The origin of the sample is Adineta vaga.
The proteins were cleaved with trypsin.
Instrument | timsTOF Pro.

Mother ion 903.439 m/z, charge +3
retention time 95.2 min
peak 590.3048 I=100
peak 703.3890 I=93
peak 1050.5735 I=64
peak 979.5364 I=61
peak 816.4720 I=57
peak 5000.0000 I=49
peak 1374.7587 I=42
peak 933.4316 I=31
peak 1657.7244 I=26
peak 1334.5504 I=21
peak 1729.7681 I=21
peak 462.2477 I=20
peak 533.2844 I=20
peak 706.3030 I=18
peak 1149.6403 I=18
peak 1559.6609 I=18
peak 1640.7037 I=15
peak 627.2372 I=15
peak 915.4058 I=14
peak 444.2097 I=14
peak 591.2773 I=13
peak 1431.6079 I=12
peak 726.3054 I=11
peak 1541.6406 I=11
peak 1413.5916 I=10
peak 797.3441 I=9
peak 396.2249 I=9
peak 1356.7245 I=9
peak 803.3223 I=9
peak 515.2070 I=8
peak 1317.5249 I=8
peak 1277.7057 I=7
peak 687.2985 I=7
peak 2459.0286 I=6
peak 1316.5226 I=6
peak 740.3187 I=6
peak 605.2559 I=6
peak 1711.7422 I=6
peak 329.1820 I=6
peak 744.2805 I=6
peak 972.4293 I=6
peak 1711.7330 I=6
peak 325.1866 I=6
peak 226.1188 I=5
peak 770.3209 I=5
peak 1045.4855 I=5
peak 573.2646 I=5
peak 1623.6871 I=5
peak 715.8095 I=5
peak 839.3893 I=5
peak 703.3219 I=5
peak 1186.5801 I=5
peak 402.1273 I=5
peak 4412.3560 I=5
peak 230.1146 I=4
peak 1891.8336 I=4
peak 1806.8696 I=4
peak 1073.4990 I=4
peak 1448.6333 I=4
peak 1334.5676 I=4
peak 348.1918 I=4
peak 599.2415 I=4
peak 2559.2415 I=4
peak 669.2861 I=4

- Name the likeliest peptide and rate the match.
  TQVDFDNLGNDDPQVAYLIGAWTR
Match probability: 0.99
Alternatives: none close

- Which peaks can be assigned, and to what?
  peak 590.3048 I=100 y5
peak 703.3890 I=93 y6
peak 1050.5735 I=64 y9
peak 979.5364 I=61 y8
peak 816.4720 I=57 y7
peak 5000.0000 I=49 n/a
peak 1374.7587 I=42 y12
peak 933.4316 I=31 b8
peak 1657.7244 I=26 n/a
peak 1334.5504 I=21 b12
peak 1729.7681 I=21 b16
peak 462.2477 I=20 y3
peak 533.2844 I=20 y4
peak 706.3030 I=18 b6
peak 1149.6403 I=18 y10
peak 1559.6609 I=18 b14
peak 1640.7037 I=15 n/a
peak 627.2372 I=15 n/a
peak 915.4058 I=14 n/a
peak 444.2097 I=14 b4
peak 591.2773 I=13 b5
peak 1431.6079 I=12 b13
peak 726.3054 I=11 n/a
peak 1541.6406 I=11 b14-18
peak 1413.5916 I=10 b13-18
peak 797.3441 I=9 n/a
peak 396.2249 I=9 int(PQVA)
peak 1356.7245 I=9 n/a
peak 803.3223 I=9 b7-17
peak 515.2070 I=8 n/a
peak 1317.5249 I=8 b12-17
peak 1277.7057 I=7 y11
peak 687.2985 I=7 n/a
peak 2459.0286 I=6 n/a
peak 1316.5226 I=6 n/a
peak 740.3187 I=6 n/a
peak 605.2559 I=6 n/a
peak 1711.7422 I=6 b16-18
peak 329.1820 I=6 b3
peak 744.2805 I=6 n/a
peak 972.4293 I=6 n/a
peak 1711.7330 I=6 n/a
peak 325.1866 I=6 int(PQV)
peak 226.1188 I=5 int(PQ)
peak 770.3209 I=5 n/a
peak 1045.4855 I=5 n/a
peak 573.2646 I=5 b5-18
peak 1623.6871 I=5 n/a
peak 715.8095 I=5 n/a
peak 839.3893 I=5 n/a
peak 703.3219 I=5 n/a
peak 1186.5801 I=5 n/a
peak 402.1273 I=5 int(GNDD)
peak 4412.3560 I=5 n/a
peak 230.1146 I=4 b2
peak 1891.8336 I=4 n/a
peak 1806.8696 I=4 n/a
peak 1073.4990 I=4 n/a
peak 1448.6333 I=4 n/a
peak 1334.5676 I=4 n/a
peak 348.1918 I=4 int(AYL)
peak 599.2415 I=4 n/a
peak 2559.2415 I=4 n/a
peak 669.2861 I=4 n/a

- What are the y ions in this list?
  y3, y4, y5, y6, y7, y8, y9, y10, y11 and y12.

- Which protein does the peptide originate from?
  Uncharacterized protein (XAT740_LOCUS63099, A0A816HKJ9, Adineta ricciae), residues 15 to 38.